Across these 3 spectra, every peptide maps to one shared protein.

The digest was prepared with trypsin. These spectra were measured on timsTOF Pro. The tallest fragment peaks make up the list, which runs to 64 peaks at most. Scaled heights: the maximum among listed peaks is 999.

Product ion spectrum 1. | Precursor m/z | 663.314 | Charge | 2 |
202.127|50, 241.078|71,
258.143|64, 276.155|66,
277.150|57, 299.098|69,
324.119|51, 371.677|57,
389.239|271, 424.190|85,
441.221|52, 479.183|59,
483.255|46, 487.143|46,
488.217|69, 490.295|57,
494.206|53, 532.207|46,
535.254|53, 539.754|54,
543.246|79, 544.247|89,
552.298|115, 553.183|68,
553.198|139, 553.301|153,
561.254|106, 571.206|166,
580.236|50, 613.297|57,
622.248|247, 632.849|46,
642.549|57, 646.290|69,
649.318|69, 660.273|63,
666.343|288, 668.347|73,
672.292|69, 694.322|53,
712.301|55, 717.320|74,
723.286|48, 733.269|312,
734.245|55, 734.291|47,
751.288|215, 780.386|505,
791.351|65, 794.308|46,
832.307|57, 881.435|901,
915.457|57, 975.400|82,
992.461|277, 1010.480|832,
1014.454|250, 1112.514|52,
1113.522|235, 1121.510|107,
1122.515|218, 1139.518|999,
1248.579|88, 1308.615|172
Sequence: SVEETNNYLEK [secure, 99%]
Labelled peaks: {"y2-H2O": 258.143, "y2": 276.155, "y3": 389.239, "y7 2+": 441.221, "y4": 552.298, "y9-H2O 2+": 561.254, "y5-NH3": 649.318, "y5": 666.343, "y6": 780.386, "y7": 881.435, "y8-H2O": 992.461, "y8": 1010.480, "y9-H2O": 1121.510, "y9": 1139.518}

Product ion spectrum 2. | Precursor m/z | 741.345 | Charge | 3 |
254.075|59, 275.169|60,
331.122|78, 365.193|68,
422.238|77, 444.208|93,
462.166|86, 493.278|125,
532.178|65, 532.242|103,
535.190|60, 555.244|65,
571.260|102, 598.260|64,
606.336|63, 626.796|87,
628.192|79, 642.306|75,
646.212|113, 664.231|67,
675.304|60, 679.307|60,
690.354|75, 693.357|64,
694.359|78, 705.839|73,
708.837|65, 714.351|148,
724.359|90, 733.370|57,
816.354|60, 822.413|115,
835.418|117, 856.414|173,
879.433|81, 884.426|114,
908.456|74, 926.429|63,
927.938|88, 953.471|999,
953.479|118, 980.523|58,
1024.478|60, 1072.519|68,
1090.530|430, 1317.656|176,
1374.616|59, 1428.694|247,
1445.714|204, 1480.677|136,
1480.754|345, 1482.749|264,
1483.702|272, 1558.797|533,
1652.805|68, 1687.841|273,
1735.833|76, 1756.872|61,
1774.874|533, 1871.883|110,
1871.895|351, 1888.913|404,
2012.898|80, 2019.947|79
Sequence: SDMNSEIQNIHPYAEAFQK [secure, 99%]
Labelled peaks: {"y2": 275.169, "internal NSE": 331.122, "internal NIH": 365.193, "y3": 422.238, "internal NSEI": 444.208, "internal MNSE": 462.166, "y4": 493.278, "internal PYAEA": 532.242, "b6-H2O": 646.212, "internal PYAEAF": 679.307, "y6": 693.357, "y12-H2O 2+": 714.351, "y14-H2O 2+": 835.418, "y7": 856.414, "y15-NH3 2+": 879.433, "y8": 953.471, "y9-H2O": 1072.519, "y9": 1090.530, "y11": 1317.656, "y12-NH3": 1428.694, "y12": 1445.714, "y13": 1558.797, "y14": 1687.841, "y15-H2O": 1756.872, "y15": 1774.874, "y16-NH3": 1871.895, "y16": 1888.913, "y17": 2019.947}

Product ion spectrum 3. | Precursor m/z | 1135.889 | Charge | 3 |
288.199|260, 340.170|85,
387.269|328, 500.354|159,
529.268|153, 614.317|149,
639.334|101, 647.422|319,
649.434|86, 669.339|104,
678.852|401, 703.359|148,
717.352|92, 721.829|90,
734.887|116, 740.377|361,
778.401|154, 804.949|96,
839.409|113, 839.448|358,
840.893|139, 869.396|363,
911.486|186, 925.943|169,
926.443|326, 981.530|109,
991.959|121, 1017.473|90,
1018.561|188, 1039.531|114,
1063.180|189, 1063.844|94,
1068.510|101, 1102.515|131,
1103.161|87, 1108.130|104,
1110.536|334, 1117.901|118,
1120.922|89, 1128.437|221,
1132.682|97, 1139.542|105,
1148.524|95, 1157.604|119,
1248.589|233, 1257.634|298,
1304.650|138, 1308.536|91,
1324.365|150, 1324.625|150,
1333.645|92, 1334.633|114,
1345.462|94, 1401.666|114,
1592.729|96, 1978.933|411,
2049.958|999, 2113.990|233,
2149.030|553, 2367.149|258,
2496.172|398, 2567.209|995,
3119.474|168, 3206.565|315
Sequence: VTPEIEAVAEFAVAQLGDC[Carbamidomethyl]TGDNEQNFLVLR [secure, 99%]
Labelled peaks: {"y2": 288.199, "y3": 387.269, "y4": 500.354, "internal PEIEAV": 639.334, "y5": 647.422, "b6": 669.339, "y12 2+": 703.359, "b7": 740.377, "b8": 839.448, "y14 2+": 840.893, "y15 2+": 869.396, "y16 2+": 925.943, "y16 2+ isotope": 926.443, "y8": 1018.561, "b10": 1039.531, "y20 2+": 1110.536, "y22 2+": 1248.589, "b12": 1257.634, "y11": 1304.650, "y24-H2O 2+": 1324.625, "y24 2+": 1333.645, "y17": 1978.933, "y18": 2049.958, "y19": 2149.030, "y21": 2367.149, "y22": 2496.172, "y23": 2567.209}

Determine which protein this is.
Vitellogenin domain-containing protein (LOC110529382, A0A8C7PBK7, Oncorhynchus mykiss).